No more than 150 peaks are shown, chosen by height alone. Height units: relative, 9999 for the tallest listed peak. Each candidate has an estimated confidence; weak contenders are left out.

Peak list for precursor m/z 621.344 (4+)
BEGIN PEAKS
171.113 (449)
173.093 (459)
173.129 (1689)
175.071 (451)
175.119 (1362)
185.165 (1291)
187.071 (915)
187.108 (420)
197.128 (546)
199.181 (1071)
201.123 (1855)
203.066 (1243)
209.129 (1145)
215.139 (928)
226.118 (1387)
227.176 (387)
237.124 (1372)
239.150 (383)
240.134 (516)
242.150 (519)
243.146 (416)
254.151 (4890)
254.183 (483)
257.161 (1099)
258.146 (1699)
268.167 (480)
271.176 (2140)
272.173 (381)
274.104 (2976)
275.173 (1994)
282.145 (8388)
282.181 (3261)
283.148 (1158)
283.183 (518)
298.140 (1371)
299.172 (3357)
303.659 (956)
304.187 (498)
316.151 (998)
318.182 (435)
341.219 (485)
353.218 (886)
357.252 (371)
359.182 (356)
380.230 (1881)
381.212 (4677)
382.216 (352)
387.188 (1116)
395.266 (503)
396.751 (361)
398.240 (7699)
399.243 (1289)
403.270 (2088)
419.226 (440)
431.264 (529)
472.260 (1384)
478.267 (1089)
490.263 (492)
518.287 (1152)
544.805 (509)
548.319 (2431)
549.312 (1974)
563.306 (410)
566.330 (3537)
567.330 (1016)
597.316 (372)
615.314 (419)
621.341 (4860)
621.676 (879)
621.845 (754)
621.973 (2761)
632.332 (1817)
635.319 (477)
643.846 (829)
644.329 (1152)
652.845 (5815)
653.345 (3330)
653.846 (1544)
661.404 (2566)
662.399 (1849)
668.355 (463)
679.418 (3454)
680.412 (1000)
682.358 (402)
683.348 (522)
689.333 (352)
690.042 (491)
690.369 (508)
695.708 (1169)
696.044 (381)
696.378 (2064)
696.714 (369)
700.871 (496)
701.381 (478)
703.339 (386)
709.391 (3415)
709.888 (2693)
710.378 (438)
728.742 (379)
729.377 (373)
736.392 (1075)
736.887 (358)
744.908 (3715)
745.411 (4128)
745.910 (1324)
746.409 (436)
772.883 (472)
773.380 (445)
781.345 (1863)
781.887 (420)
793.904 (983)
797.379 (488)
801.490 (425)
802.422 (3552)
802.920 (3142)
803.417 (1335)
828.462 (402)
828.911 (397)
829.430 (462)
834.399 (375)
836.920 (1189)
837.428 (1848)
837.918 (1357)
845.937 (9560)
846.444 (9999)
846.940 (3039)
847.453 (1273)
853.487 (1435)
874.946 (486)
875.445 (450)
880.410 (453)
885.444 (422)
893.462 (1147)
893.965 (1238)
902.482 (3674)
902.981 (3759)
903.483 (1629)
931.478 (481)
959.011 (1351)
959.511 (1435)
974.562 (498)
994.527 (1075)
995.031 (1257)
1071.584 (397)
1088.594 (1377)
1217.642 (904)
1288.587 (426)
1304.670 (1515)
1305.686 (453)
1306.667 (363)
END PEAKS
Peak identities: 275.173 y2+, 403.270 y3+, 518.287 y4+, 632.332 y5+, 745.411 y6+, 974.562 y8+, 1088.594 y9+, 544.805 y9++, 1217.642 y10+, 1304.670 y11+, 652.845 y11++, 709.391 y12++, 744.908 y13++, 802.422 y14++, 845.937 y15++, 902.482 y16++, 959.011 y17++, 994.527 y18++, 695.708 y19+++, 728.742 y20+++, 299.172 b2+, 398.240 b3+, 566.330 b5+, 679.418 b6+, 257.161 y2-H2O+, 258.146 y2-NH3+, 615.314 y5-NH3+, 828.462 y7-H2O+, 829.430 y7-NH3+, 1071.584 y9-NH3+, 643.846 y11-H2O++, 644.329 y11-NH3++, 700.871 y12-NH3++, 736.392 y13-NH3++, 793.904 y14-NH3++, 836.920 y15-H2O++, 837.428 y15-NH3++, 893.462 y16-H2O++, 282.145 b2-NH3+, 380.230 b3-H2O+, 381.212 b3-NH3+, 478.267 b4-NH3+, 548.319 b5-H2O+, 549.312 b5-NH3+, 661.404 b6-H2O+, 662.399 b6-NH3+, 271.176 a2+, 621.341 precursor++++, 173.129 internal LS-CO, 175.071 internal SD-CO, 187.071 internal DA, 197.128 internal VP, 199.181 internal IL-CO, 201.123 internal LS, 203.066 internal SD, 215.139 internal TL, 227.176 internal IL, 243.146 internal NK, 268.167 internal VPA, 274.104 internal SDA, 282.181 internal PAI, 298.140 internal LSD-H2O, 316.151 internal LSD, 387.188 internal LSDA, 395.266 internal PAIL, 283.148 b2-NH3+ M+1, 283.183 internal PAI M+1, 382.216 b3-NH3+ M+1, 399.243 b3+ M+1, 567.330 b5+ M+1, 653.345 y11++ M+1, 653.846 y11++ M+2, 696.044 y19+++ M+1, 709.888 y12++ M+1, 746.409 y6+ M+1, 802.920 y14++ M+1, 803.417 y14++ M+2, 846.444 y15++ M+1, 846.940 y15++ M+2, 893.965 y16-H2O++ M+1, 902.981 y16++ M+1, 903.483 y16++ M+2, 959.511 y17++ M+1, 995.031 y18++ M+1
Suggested sequence: (+57.02)-QLVPAILSDALSENKTLNDKQK (prob. 45%)
Precursor neutral mass: 2481.347 Da

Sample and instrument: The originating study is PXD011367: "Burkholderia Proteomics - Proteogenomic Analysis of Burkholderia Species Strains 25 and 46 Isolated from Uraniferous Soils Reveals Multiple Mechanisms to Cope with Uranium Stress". The material is from Burkholderia sp. H5.7(2011). Cell pellets lysed in SDS buffer with freeze-thaw and bead beating; SDS-PAGE lanes cut into four sections, in-gel trypsin digestion; nanoLC C18 60 min gradient, Q Exactive HF data-dependent MS/MS; three technical replicates. The sample: strain: SRS-46; genome: SAMN08567954; material: cells; treatment: untreated (no uranium); dose: 0 µM uranium; time: 1 day; medium: 4 M medium with 0.04% yeast extract. Protein cleavage by trypsin.